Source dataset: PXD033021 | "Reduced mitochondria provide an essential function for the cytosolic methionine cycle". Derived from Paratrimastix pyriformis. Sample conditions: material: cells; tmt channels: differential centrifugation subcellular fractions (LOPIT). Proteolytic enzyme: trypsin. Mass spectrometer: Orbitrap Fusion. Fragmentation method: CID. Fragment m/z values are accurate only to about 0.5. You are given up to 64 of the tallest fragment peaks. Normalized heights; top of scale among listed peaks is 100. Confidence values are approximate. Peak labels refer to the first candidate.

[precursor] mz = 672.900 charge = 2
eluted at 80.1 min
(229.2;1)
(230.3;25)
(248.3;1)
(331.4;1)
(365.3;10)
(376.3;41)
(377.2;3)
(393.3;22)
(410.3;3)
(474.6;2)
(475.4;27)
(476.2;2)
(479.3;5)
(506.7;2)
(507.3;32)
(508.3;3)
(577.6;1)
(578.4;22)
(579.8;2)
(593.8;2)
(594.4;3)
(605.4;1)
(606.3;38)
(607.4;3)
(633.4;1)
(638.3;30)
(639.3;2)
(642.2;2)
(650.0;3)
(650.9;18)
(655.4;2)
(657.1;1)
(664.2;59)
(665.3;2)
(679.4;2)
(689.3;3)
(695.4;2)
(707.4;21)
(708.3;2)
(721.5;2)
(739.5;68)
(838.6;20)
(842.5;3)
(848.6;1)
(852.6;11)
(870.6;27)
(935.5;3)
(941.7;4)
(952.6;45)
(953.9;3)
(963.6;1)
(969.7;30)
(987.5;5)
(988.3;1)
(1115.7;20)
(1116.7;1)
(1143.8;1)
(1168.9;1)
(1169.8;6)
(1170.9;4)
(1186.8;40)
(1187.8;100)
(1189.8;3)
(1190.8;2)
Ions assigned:
y1 +K(+229.16) 376.3
y2 +V 475.4
y3 +Y 638.3
y4 +T 739.5
y5 +V 838.6
y6 +N 952.6
b1 +(+229.16)-Y 393.3
b2 +N 507.3
b3 +V 606.3
b4 +T 707.4
b5 +Y 870.6
b6 +V 969.7
y6-NH3 935.5
b4-H2O 689.3
b5-H2O 852.6
a1 365.3
a2 479.3
a3 578.4
a5 842.5
prec-H2O²⁺ 664.2
y1+i 377.2
y2+i 476.2
b2+i 508.3
b3+i 607.4
y3+i 639.3
b4+i 708.3
Peptide candidates:
1. (+229.16)-YNVTYVK(+229.16) (prob. 99%)
Modified residues: a TMT 6/10/11-plex tag on the N-terminus and a TMT 6/10/11-plex tag on K7 | Formula: C58[13C]8H103N11[15N]2O16 | Share of listed intensity explained: 66% | Cleavages seen: 6 of 6 | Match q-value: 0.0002 | Order not fixed by the main ion series: none